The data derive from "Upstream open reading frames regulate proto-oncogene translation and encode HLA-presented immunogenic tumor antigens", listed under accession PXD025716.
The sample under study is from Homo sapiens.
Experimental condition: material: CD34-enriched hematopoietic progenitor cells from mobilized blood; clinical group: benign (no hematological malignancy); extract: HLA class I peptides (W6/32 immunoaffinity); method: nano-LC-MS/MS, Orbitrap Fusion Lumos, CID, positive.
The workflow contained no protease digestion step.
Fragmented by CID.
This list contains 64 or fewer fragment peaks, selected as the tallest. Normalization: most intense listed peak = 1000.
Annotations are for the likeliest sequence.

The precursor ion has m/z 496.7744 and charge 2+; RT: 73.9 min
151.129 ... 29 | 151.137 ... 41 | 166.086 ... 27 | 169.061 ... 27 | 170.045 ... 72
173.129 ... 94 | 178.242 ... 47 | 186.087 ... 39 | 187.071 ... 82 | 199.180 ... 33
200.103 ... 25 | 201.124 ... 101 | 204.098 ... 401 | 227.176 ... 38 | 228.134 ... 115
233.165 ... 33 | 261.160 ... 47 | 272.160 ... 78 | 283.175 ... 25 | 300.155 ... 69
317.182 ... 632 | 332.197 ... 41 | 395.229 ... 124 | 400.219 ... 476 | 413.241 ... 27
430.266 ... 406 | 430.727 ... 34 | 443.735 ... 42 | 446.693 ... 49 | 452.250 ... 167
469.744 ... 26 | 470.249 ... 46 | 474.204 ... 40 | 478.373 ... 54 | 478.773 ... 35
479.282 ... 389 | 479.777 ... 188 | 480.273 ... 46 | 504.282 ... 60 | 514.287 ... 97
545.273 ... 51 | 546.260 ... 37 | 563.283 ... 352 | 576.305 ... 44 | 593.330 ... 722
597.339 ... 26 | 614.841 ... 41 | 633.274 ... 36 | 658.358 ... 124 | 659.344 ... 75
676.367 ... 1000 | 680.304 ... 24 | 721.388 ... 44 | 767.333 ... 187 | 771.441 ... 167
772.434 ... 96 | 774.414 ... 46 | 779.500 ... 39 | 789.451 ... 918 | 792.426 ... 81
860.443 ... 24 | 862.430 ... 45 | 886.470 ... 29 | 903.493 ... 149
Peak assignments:
y2 +NA 204.098
y3 +I 317.182
y4 +L 430.266
y5 +Y 593.330
y6 +Q 721.388
y7 +A 792.426
b2 +SL 201.124
b3 +A 272.160
b4 +Q 400.219
b5 +Y 563.283
b6 +L 676.367
b7 +I 789.451
b8 +N 903.493
y2-18 186.087
y2-17 187.071
y3-17 300.155
y4-17 413.241
y5-17 576.305
b5-18 545.273
b5-17 546.260
b6-18 658.358
b6-17 659.344
b7-18 771.441
b8-17 886.470
a2 173.129
int. LI-28 199.180
int. AQ 200.103
int. LI 227.176
int. IN 228.134
int. YLIN 504.282
Possible peptides: {"SLAQYLINA": "99%"}
Mods: none
Formula: C45H73N11O14
Calculated mass: 991.5338 Da
Backbone bonds with an ion: 7 of 8
Residues whose order the peaks leave open: S1-L2